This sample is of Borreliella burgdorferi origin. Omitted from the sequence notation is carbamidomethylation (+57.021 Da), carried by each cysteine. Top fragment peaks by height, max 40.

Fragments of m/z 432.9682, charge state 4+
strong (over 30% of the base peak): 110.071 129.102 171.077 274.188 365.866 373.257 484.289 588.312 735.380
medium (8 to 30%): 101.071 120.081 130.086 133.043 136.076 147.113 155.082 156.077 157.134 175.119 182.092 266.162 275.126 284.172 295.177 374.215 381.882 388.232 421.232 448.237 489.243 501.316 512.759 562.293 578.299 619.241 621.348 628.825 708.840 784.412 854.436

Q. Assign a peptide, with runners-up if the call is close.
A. QAICTNEKYSLHHK
Probability: 99%

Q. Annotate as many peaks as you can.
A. y1 147.113, y2 284.172, y3 421.232, y5 621.348, y6 784.412, y9^2 578.299, y10^2 628.825, y11^2 708.840, y1-H2O 129.102, y1-NH3 130.086, y2-H2O 266.162, b2-H2O 182.092, b3-H2O 295.177, a1 101.071, imm H 110.071, imm C(cam) 133.043, imm Y 136.076

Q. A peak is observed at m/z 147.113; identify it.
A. The m/z 147.113 peak is y1, meaning the last residue (K), charge 1+.

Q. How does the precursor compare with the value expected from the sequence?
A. Calc. m/z 432.9676, error +1.4 ppm.